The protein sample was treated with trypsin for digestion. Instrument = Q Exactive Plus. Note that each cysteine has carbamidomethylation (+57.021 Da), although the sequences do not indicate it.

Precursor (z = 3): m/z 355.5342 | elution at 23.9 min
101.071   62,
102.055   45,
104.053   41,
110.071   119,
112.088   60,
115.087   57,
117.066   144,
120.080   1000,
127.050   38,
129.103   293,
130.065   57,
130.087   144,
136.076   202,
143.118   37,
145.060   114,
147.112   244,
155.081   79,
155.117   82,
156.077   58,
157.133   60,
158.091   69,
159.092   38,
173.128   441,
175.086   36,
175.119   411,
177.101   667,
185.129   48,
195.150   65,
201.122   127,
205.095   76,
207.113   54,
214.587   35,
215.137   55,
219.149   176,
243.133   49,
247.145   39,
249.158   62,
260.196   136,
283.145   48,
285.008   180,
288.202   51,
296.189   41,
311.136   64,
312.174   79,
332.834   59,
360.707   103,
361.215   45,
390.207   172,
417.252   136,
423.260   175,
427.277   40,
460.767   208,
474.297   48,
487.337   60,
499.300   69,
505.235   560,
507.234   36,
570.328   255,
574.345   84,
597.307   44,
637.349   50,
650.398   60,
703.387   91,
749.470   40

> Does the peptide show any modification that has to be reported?
No modifications to list.

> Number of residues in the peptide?
It contains 9 residues.

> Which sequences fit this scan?
GSSLEFLRR
Estimated confidence: high, 99%
Could also be: -

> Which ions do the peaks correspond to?
102.055 is imm E; 112.088 is imm R-NH3; 117.066 is a2; 120.080 is imm F; 127.050 is b2-H2O; 145.060 is b2; 158.091 is y1-NH3; 175.119 is y1; 296.189 is y4^2+; 360.707 is y5^2+; 417.252 is y6^2+; 427.277 is y3-NH3; 460.767 is y7^2+; 574.345 is y4-NH3; 703.387 is y5-NH3

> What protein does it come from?
Protein LPA3 (LPA3, Q8H0W0), residues 328 to 336 (other genes whose proteins hold it: 1).